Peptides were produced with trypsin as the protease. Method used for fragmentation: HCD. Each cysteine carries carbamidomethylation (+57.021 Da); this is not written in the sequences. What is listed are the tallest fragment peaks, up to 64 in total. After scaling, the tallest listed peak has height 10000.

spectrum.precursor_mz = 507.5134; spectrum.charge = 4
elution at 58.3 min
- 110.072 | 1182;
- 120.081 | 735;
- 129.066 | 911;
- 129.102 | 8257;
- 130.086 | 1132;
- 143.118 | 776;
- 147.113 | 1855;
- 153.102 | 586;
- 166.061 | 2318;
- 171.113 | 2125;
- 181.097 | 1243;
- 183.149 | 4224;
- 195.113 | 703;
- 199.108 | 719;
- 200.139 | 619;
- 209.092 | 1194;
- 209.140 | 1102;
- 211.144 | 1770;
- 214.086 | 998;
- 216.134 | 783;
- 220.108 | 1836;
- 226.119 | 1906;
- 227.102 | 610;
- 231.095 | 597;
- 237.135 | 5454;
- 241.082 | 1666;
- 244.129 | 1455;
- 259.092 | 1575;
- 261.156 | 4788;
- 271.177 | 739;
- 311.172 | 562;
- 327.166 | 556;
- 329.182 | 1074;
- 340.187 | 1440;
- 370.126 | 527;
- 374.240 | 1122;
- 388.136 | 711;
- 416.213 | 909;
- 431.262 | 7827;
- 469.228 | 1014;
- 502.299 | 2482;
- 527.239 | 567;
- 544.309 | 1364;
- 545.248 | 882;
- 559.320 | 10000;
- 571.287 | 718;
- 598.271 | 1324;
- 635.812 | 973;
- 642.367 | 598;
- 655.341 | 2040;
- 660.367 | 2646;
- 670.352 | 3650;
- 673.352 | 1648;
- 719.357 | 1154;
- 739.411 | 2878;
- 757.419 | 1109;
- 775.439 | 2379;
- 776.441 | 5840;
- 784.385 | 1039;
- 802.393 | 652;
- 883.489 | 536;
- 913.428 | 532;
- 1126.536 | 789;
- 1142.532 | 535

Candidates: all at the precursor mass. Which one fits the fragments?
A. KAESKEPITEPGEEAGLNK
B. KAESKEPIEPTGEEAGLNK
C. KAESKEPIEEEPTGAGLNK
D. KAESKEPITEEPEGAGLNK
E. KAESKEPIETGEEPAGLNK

C, KAESKEPIEEEPTGAGLNK.

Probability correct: 99%
Interpreted peaks:
  559.320 y6
  129.102 y1-18
  431.262 y4
  261.156 y2
  183.149 int PI-28
  739.411 y8-18
  660.367 y7
  502.299 y5
  171.113 int GL
  655.341 b6-18
  147.113 y1
  211.144 int PI
  241.082 int EE-18
  673.352 b6
  259.092 int EE
  244.129 y2-17
  340.187 int EPI
  544.309 b5
  598.271 int PIEEE
  181.097 int PT-18
  209.092 int EP-18
  130.086 y1-17
  374.240 y3
  757.419 y8
  329.182 b3
  469.228 int EPIE
  635.812 b11^2
  129.066 int GA
  416.213 b4
  1126.536 y11-18
  216.134 y4^2
  143.118 int GL-28
  199.108 int PT
  571.287 b10^2
  388.136 int EEE
  200.139 b2
  227.102 int EP
  231.095 int EE-28
  311.172 b3-18
  327.166 int PTGA
  883.489 b8
  370.126 int EEE-18